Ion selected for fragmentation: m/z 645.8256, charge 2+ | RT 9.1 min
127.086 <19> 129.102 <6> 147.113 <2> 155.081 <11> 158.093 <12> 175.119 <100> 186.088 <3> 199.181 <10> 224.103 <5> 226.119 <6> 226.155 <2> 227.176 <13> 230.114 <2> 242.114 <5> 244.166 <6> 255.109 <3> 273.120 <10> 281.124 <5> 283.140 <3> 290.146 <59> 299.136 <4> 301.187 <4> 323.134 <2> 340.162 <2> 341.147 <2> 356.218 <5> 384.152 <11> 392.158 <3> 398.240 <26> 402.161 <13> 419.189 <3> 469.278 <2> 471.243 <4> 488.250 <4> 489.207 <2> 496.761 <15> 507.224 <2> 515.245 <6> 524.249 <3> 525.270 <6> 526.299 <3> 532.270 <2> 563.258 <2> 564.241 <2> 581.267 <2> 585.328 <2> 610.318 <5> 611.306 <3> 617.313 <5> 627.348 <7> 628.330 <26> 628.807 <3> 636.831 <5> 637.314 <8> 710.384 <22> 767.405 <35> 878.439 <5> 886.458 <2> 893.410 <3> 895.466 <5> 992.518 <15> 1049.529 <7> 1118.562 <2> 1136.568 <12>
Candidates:
* GPSGPQGPSGAPGPK (99%)
Molecular formula: C55H87N17O19
Matched intensity: 48%
Bonds covered: 13 of 14
Neutral mass: 1289.637 Da
Order not fixed by the main ion series: P8-S9
Labelled peaks:
127.086 <19>[a2] 129.102 <6>[y1-H2O] 147.113 <2>[y1] 155.081 <11>[b2] 158.093 <12>[internal QG-CO] 175.119 <100>[none] 186.088 <3>[internal QG] 199.181 <10>[none] 224.103 <5>[b3-H2O] 226.119 <6>[internal PQ] 226.155 <2>[y2-H2O] 227.176 <13>[none] 230.114 <2>[none] 242.114 <5>[b3] 244.166 <6>[y2] 255.109 <3>[none] 273.120 <10>[none] 281.124 <5>[b4-H2O] 283.140 <3>[internal GPQ] 290.146 <59>[none] 299.136 <4>[b4] 301.187 <4>[y3] 323.134 <2>[none] 340.162 <2>[internal GPQG] 341.147 <2>[none] 356.218 <5>[none] 384.152 <11>[none] 392.158 <3>[none] 398.240 <26>[y4] 402.161 <13>[none] 419.189 <3>[none] 469.278 <2>[y5] 471.243 <4>[none] 488.250 <4>[y11-NH3++] 489.207 <2>[none] 496.761 <15>[y11++] 507.224 <2>[b6-NH3] 515.245 <6>[none] 524.249 <3>[b6] 525.270 <6>[y12++] 526.299 <3>[y6] 532.270 <2>[none] 563.258 <2>[b7-H2O] 564.241 <2>[b7-NH3] 581.267 <2>[b7] 585.328 <2>[none] 610.318 <5>[none] 611.306 <3>[none] 617.313 <5>[y14++] 627.348 <7>[none] 628.330 <26>[none] 628.807 <3>[none] 636.831 <5>[none] 637.314 <8>[precursor-NH3++] 710.384 <22>[y8] 767.405 <35>[y9] 878.439 <5>[y10-NH3] 886.458 <2>[none] 893.410 <3>[b11] 895.466 <5>[y10] 992.518 <15>[y11] 1049.529 <7>[y12] 1118.562 <2>[y13-H2O] 1136.568 <12>[y13]

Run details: Single run from the rat cardiomyoblast cell line H9c2, labelled GA. The sample: strain: H9c2. Proteins were cut into peptides with trypsin. Peptides were fragmented with HCD.